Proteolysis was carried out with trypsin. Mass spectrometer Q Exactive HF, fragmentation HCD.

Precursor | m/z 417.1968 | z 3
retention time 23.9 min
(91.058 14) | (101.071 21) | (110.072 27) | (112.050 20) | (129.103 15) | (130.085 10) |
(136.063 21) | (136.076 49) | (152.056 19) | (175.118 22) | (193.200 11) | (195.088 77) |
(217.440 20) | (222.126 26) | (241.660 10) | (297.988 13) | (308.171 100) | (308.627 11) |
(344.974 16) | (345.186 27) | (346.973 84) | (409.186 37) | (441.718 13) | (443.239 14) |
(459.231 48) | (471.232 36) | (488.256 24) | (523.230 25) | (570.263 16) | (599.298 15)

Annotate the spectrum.
mz,ion
101.07,immonium Q
110.07,immonium H
136.08,immonium Y
175.12,y1
195.09,b2
308.17,b3
345.19,y3-CH4SO
409.19,y3
443.24,a4
459.23,y4-CH4SO
471.23,b4
523.23,y4
599.30,b5

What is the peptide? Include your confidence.
GHLYQQNSM[Oxidation]R
P(correct): 0.99

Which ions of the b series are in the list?
b2, b3, b4 and b5.

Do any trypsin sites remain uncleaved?
There are none.